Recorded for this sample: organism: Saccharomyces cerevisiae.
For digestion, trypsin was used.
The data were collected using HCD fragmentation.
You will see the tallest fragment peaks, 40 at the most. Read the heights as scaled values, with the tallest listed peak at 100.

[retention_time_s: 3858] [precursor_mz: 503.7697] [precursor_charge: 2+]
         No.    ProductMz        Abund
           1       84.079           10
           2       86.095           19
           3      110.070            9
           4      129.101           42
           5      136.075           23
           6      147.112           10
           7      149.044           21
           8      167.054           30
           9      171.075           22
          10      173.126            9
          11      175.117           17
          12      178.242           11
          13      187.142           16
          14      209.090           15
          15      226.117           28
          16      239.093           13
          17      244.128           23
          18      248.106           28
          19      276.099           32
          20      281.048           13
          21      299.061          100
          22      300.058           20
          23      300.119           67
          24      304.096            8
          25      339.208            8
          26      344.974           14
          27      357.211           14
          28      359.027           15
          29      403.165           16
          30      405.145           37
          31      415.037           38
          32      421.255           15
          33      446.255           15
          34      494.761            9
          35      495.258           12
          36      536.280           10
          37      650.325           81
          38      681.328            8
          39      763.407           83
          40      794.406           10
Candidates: {"DKINDFVR": "99%"}
Molecular formula: C44H71N13O14 | Monoisotopic mass: 1005.5243 Da | Precursor error: +0.5 ppm | Bond coverage: 6 of 7 | Precursor neutral mass: 1005.525 Da
Peak assignments:
84.079 imm K-17
86.095 imm L/I
175.117 y1
226.117 b2-18
244.128 b2
357.211 b3
421.255 y3
446.255 y7^2
494.761 prec-18^2
495.258 prec-17^2
536.280 y4
650.325 y5
763.407 y6